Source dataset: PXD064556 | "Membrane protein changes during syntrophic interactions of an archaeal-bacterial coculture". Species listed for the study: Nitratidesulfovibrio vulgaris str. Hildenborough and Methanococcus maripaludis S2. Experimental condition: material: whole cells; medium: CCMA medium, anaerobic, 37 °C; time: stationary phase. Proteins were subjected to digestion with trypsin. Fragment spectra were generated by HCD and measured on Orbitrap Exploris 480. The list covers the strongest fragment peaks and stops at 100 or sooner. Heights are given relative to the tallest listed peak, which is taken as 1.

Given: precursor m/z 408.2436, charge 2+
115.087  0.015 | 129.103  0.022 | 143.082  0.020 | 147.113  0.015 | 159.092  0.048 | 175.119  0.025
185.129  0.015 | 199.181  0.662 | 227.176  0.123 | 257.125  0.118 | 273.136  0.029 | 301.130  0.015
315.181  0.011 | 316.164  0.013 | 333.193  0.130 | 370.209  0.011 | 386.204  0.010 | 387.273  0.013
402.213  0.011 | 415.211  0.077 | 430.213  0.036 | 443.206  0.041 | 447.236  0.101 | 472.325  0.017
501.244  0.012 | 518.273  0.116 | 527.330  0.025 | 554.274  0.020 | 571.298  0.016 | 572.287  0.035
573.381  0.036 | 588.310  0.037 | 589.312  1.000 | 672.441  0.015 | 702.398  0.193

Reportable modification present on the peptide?
No, none.

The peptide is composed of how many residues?
It contains 7 residues.

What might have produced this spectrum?
#1 LIAANWK	99%

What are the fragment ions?
115.087: AA-CO internal; 129.103: y1-H2O; 143.082: AA internal; 147.113: y1; 159.092: W immonium; 185.129: IA internal; 199.181: a2; 227.176: b2; 257.125: AAN internal; 273.136: NW-CO internal; 301.130: NW internal; 315.181: y2-H2O; 316.164: y2-NH3; 333.193: y2; 370.209: IAAN internal; 430.213: y3-NH3; 443.206: AANW internal; 447.236: y3; 501.244: y4-NH3; 518.273: y4; 572.287: y5-NH3; 589.312: y5; 702.398: y6